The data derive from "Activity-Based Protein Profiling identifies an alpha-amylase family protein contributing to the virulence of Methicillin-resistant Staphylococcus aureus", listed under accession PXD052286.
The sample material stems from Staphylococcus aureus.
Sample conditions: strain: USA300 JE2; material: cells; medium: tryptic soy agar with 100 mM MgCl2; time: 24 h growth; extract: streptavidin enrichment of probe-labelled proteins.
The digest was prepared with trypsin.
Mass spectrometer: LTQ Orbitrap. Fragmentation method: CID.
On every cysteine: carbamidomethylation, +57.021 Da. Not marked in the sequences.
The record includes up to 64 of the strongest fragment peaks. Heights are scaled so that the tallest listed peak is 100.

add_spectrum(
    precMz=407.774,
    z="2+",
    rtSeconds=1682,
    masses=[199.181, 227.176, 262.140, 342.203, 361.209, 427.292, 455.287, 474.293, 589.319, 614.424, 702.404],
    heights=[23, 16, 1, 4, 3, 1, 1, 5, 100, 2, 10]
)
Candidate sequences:
1) SILILQK, 85%
2) another sequence or form, 15%
Modifications: none
Theoretical neutral mass: 813.5324 Da
Explained intensity: 2%
Bonds covered: 2 of 6
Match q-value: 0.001
Measured neutral mass: 813.533 Da
Order taken from the database: S1-I2, L5-K7
Fragment assignments: 427.292 b4 | 614.424 y5